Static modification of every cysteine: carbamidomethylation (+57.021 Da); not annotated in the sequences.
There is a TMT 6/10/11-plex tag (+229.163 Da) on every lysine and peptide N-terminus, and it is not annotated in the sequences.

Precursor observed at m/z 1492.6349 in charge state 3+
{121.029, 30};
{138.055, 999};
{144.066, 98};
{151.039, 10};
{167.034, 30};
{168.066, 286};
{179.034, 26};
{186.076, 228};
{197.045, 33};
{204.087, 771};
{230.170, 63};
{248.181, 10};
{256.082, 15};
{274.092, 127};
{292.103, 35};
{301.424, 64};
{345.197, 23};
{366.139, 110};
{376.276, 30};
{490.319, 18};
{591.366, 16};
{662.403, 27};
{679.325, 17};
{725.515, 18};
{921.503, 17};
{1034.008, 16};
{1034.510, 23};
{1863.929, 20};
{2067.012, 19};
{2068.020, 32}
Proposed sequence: DYGN(HexNAc6Hex5NeuAc2)YTCVATNK picked at isotope +1
P(correct): 0.90
Formula: C175[13C]8H290N26[15N]2O97S
Monoisotopic mass: 4473.8550 Da
Backbone bonds with an ion: 7 of 11
Protein match: Opioid binding protein/cell adhesion molecule-like (Opcml, G5E8G3)
Protein's organism: Mus musculus
Neutral mass: 4474.883 Da (M+1 peak)
Assigned peaks: oxonium HexNAc fragment 138.055, oxonium HexNAc 204.087, oxonium HexNAc-2H2O 168.066, oxonium HexNAc-H2O 186.076, oxonium NeuAc-H2O 274.092, oxonium HexHexNAc 366.139, oxonium HexNAc fragment 144.066, tag ion 230.170, oxonium NeuAc 292.103, Y1 isotope 2068.020, y1 376.276, y4 662.403, Y1++ isotope 1034.510, b1 345.197, Y0 1863.929, Y1 2067.012, y2 490.319, b4 679.325, y6 921.503, Y1++ 1034.008, y3 591.366

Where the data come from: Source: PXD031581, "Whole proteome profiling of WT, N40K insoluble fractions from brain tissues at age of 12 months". The sample was sourced from Mus musculus. Insoluble proteome of hippocampus from 12-month-old wild-type and N40K transgenic mice (splicing-related Alzheimer's disease model) was profiled to find protein changes in insoluble fractions. Samples were TMT-multiplexed and fractionated by basic pH reverse-phase chromatography before LC-MS/MS. Sample conditions: run type: fraction series; material: hippocampus; time: 12 months of age; extract: RIPA-insoluble fraction (8 M urea, 2% SDS); tmt mix: wild type and N40K transgenic; fraction: 35. Proteins were digested with trypsin. Run on Q Exactive HF, fragmented with HCD.